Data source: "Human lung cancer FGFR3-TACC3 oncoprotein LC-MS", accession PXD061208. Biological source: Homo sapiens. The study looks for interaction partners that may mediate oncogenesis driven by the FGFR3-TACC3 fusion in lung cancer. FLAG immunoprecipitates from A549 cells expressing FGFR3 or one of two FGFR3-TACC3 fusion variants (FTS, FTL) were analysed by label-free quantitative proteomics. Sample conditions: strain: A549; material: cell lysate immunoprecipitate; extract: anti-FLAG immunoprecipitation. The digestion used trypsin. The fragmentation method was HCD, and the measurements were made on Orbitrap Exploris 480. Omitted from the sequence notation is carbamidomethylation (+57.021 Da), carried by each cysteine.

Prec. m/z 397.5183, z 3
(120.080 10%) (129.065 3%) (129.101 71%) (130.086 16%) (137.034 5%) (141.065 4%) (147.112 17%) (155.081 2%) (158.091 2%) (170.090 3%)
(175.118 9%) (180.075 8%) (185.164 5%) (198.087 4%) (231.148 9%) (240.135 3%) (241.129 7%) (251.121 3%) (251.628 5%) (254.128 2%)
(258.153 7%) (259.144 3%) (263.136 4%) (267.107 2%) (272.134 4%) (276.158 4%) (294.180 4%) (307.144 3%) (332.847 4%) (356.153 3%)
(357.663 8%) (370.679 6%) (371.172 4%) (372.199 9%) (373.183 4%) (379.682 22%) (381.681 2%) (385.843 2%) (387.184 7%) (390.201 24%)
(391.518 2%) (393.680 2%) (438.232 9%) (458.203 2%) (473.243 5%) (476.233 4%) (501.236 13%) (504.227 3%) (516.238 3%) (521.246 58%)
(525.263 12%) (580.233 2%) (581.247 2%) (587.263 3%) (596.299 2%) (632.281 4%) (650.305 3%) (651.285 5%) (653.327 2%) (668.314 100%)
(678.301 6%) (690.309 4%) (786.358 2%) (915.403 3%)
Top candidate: TRNEMT(-h2o)AEEK (confidence 0.90)
Modified residues: dehydration on T6
Precursor mass error: -5.6 ppm
Intensity explained: 32%
Bond coverage: 8 of 9
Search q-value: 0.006
Protein: FACT complex subunit SPT16 (SUPT16H, Q9Y5B9)
Neutral mass: 1189.533 Da
Order not fixed by the main ion series: T1-R2
Peak identities: {"129.10": "y1-H2O", "130.09": "y1-NH3", "147.11": "y1", "241.13": "b2-NH3", "251.12": "b4^2+", "258.15": "b2", "276.16": "y2", "372.20": "b3", "387.18": "y3-H2O", "391.52": "precursor-H2O^3+", "393.68": "b7^2+", "458.20": "b8^2+", "473.24": "a4", "476.23": "y4", "501.24": "b4", "632.28": "b5", "690.31": "y6", "786.36": "b7", "915.40": "b8"}